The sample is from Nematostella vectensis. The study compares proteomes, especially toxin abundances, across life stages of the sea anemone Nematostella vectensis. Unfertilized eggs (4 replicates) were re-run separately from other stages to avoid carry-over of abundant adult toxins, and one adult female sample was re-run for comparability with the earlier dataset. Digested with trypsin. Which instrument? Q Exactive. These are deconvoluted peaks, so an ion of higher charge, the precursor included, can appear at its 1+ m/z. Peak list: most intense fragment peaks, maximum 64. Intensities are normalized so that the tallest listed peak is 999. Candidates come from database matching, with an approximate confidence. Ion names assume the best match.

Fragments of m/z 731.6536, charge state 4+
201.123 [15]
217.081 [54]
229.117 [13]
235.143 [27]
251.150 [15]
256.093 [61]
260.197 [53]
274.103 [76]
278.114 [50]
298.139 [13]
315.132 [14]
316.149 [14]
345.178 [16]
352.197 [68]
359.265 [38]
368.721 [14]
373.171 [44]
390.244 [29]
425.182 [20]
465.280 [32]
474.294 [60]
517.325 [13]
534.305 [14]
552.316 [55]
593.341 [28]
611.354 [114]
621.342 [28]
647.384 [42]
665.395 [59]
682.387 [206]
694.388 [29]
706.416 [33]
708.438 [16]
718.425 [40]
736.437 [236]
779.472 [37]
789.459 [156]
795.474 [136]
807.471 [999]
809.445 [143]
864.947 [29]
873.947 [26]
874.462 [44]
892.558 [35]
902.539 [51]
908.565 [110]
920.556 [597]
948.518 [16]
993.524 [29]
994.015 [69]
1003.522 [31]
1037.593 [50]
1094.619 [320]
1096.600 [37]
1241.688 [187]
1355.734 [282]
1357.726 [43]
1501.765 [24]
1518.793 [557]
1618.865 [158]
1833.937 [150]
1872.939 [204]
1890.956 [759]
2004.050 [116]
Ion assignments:
260.197: y2+ +LK
359.265: y3+ +V
474.294: y4+ +D
611.354: y5+ +H
682.387: y6+ +A
795.474: y7+ +L
908.565: y8+ +L
1037.593: y9+ +E
1094.619: y10+ +G
1241.688: y11+ +F
621.342: y11++
1355.734: y12+ +N
1518.793: y13+ +Y
809.445: y14++ +V
873.947: y15++ +E
1833.937: y16+ +S
1890.956: y17+ +G
2004.050: y18+ +L
352.197: b3+ +TLH
465.280: b4+ +L
552.316: b5+ +S
665.395: b6+ +L
736.437: b7+ +A
368.721: b7++
807.471: b8+ +A
920.556: b9+ +L
517.325: b10++ +L
593.341: y5-H2O+
1501.765: y13-NH3+
864.947: y15-H2O++
1872.939: y17-H2O+
993.524: y18-H2O++
994.015: y18-NH3++
534.305: b5-H2O+
647.384: b6-H2O+
718.425: b7-H2O+
789.459: b8-H2O+
902.539: b9-H2O+
708.438: a7+
779.472: a8+
892.558: a9+
201.123: internal-LS
217.081: internal-SE
229.117: internal-EV
251.150: internal-LH
256.093: internal-GSE-H2O
274.103: internal-GSE
278.114: internal-YN
298.139: internal-SEV-H2O
316.149: internal-SEV
373.171: internal-GSEV
425.182: internal-YNF
Assignment: TLHLSLAALLGSEVYNFGELLAHDVLK
Confidence in the match: 99%
Other contenders: -
Modified residues: none | Elemental formula: C135H215N33O39 | Error: -0.1 ppm | Bonds covered: 23 of 26 | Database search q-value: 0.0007 | Organism: Nematostella vectensis